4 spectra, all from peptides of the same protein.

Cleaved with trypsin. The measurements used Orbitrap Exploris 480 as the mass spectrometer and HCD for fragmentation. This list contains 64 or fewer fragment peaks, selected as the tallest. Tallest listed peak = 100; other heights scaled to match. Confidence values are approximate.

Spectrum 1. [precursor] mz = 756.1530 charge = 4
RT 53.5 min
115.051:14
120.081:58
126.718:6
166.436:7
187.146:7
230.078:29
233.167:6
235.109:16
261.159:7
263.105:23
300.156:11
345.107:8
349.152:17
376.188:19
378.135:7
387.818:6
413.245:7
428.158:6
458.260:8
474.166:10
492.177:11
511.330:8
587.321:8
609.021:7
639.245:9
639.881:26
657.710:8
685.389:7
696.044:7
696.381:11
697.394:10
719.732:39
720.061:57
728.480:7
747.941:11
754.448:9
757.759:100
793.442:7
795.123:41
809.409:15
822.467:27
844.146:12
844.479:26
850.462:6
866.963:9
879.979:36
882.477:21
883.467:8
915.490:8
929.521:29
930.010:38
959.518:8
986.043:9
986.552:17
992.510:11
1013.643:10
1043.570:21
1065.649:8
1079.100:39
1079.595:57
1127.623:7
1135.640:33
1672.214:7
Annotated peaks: 115.051: b2, 120.081: Imm-F, 230.078: b3, 235.109: int. DF-CO, 263.105: int. DF, 300.156: int. LAD, 376.188: int. DFI, 378.135: int. DFD, 413.245: int. ILAD, 474.166: b5-H2O, 492.177: b5, 639.245: b6, 639.881: y12^2, 657.710: y18^3, 685.389: y6, 696.044: y19^3, 696.381: y19^3 M+1, 697.394: y13^2, 719.732: y20^3, 720.061: y20^3 M+1, 795.123: y22^3, 822.467: y15^2, 844.146: y23^3, 844.479: y23^3 M+1, 879.979: y16^2, 882.477: y24^3, 929.521: y17^2, 986.043: y18^2, 986.552: y18^2 M+1, 1043.570: y19^2, 1065.649: y10, 1079.100: y20^2, 1079.595: y20^2 M+1, 1135.640: y21^2
Peptide: GGDFDFILADLVDHLDGRPVALPAGVWR - 99%

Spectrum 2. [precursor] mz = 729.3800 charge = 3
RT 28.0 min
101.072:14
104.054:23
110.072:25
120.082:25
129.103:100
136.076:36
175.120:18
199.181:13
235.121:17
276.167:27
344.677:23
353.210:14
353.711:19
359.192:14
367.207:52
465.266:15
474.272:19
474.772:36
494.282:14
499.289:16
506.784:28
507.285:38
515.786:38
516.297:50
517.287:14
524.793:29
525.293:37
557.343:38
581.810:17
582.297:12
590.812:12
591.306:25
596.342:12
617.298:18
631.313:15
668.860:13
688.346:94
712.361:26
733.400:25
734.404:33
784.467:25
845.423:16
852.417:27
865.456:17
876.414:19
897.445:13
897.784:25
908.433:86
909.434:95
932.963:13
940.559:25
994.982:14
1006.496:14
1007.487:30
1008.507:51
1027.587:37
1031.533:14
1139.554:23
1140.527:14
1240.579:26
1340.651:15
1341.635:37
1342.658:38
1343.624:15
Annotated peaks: 104.054: Imm-M, 110.072: Imm-H, 136.076: Imm-Y, 175.120: y1, 276.167: y2, 344.677: y5^2, 367.207: b7^2, 465.266: b9-H2O^2, 474.272: b9^2, 499.289: b5, 515.786: b10-H2O^2, 524.793: b10^2, 525.293: b10^2 M+1, 581.810: b11-NH3^2, 596.342: b6, 688.346: y5, 733.400: b7, 908.433: y7, 909.434: y7 M+1, 1006.496: b18^2, 1007.487: y8, 1031.533: b10-NH3, 1340.651: y11
Peptide: KAGLEPHITTMVGYPWETR - 99%

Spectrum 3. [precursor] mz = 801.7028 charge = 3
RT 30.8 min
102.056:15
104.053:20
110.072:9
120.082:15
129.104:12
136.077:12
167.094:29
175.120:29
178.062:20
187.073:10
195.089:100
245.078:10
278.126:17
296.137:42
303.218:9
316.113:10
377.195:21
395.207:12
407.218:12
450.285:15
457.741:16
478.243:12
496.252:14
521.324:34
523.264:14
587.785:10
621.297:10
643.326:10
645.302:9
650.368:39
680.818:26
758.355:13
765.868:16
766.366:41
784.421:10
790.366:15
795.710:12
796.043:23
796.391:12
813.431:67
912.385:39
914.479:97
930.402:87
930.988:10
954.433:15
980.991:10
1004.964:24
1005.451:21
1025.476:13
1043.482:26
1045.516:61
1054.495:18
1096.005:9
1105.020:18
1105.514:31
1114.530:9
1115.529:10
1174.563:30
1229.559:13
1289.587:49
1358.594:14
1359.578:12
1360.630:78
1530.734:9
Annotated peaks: 102.056: Imm-E, 104.053: Imm-M, 110.072: Imm-H, 120.082: Imm-F, 136.077: Imm-Y, 167.094: a2, 175.120: y1, 187.073: int. AD, 195.089: b2, 245.078: int. DE, 278.126: b3-H2O, 296.137: b3, 303.218: y2, 377.195: b4-H2O, 395.207: b4, 407.218: y6^2, 450.285: y3, 457.741: y7^2, 478.243: b5-H2O, 496.252: b5, 521.324: y4, 523.264: y8^2, 587.785: y9^2, 643.326: b6, 645.302: y10^2, 650.368: y5, 680.818: y11^2, 758.355: b7, 765.868: y13^2, 795.710: parent-H2O^3, 796.043: parent-NH3^3, 813.431: y6, 912.385: b9-H2O, 914.479: y7, 930.402: b9, 954.433: y16^2, 1004.964: y17^2, 1025.476: b10-H2O, 1043.482: b10, 1045.516: y8, 1054.495: y18^2, 1096.005: y19-H2O^2, 1105.020: y19^2, 1105.514: y19^2 M+1, 1114.530: b11, 1115.529: b11 M+1, 1174.563: y9, 1229.559: b12, 1289.587: y10, 1358.594: b13, 1360.630: y11, 1530.734: y13
Peptide: GHTVTFDDGIADEMTYEAFKR - 90%

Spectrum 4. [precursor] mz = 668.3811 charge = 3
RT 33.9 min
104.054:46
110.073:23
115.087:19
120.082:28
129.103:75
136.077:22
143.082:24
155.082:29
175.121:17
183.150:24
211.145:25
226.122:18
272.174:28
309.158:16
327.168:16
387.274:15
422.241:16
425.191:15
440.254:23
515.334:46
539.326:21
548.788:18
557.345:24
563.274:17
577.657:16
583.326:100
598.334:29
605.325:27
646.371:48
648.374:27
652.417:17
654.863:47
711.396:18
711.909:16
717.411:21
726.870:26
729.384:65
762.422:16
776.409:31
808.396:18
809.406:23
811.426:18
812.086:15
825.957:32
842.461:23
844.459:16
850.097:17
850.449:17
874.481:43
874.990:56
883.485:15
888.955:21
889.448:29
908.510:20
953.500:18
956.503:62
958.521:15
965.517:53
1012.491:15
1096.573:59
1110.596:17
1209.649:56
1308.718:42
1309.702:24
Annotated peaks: 104.054: Imm-M, 110.073: Imm-H, 115.087: a2, 143.082: b2, 175.121: y1, 226.122: int. PGA, 272.174: y2, 327.168: int. PGAT, 440.254: int. PGATI, 539.326: y5-H2O, 548.788: y10^2, 557.345: y5, 583.326: y17^3, 605.325: y11^2, 654.863: y12^2, 711.396: y13^2, 825.957: y16^2, 874.481: y17^2, 874.990: y17^2 M+1, 908.510: y8, 965.517: y9, 1096.573: y10, 1209.649: y11, 1308.718: y12
Peptide: AALPGATIVLMGDHVTALPR - 99%

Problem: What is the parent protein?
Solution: B12-binding domain-containing radical SAM protein (C3Y92_03580, A0A4P6HGX7, Solidesulfovibrio carbinolicus).

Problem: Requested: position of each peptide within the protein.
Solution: GHTVTFDDGIADEMTYEAFKR (50-70), AALPGATIVLMGDHVTALPR (101-120), GGDFDFILADLVDHLDGRPVALPAGVWR (134-161), KAGLEPHITTMVGYPWETR (348-366).

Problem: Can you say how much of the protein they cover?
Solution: 88 of 491 residues, which is 18%.